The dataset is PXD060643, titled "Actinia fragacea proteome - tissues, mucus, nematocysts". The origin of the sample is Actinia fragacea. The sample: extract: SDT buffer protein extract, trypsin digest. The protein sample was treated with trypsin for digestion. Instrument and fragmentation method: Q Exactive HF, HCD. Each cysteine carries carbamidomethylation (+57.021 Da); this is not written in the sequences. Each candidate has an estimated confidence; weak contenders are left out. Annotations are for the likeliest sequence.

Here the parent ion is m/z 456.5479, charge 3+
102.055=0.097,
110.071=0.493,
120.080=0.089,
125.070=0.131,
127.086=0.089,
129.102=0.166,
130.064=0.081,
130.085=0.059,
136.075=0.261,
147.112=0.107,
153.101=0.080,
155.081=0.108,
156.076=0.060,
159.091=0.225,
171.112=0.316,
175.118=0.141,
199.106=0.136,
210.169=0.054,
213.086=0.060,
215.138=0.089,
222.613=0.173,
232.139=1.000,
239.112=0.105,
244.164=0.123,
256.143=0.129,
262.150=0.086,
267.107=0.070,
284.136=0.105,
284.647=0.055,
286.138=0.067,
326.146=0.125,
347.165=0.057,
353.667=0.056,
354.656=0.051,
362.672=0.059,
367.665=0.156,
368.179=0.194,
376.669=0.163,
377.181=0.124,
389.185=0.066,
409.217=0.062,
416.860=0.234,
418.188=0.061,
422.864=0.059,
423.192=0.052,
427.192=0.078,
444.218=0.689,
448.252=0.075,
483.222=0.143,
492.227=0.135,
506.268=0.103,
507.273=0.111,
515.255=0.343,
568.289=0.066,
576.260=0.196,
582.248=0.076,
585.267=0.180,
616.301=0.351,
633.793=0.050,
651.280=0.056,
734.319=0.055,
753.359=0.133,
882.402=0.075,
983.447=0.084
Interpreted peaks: y1 +R at 175.118, y2 +G at 232.139, y3 +D at 347.165, y4 +P at 444.218, y4 2+ at 222.613, y5 +A at 515.255, y6 +T at 616.301, y7 +H at 753.359, y7 2+ at 377.181, y8 +E at 882.402, y9 +T at 983.447, y9 2+ at 492.227, y10 2+ +W at 585.267, y11 2+ +P at 633.793, y11 3+ at 422.864, b2 +TP at 199.106, b6 2+ at 376.669, b7 2+ +T at 427.192, y7-H2O 2+ at 368.179, y9-H2O 2+ at 483.222, y10-H2O 2+ at 576.260, b6-H2O at 734.319, b6-H2O 2+ at 367.665, b7-H2O 2+ at 418.188, a2 at 171.112, internal PD at 213.086, internal HT at 239.112, internal PW-CO at 256.143, internal EH at 267.107, internal PW at 284.136, internal PWTEH at 651.280, E immonium at 102.055, H immonium at 110.071, W immonium at 159.091
Putative peptide: TPWTEHTAPDGR, 99%
Molecular formula: C59H86N18O20 | Calculated monoisotopic mass: 1366.6266 Da | Intensity explained: 69% | Bonds covered: 11 of 11 | Stretches of unproven order: none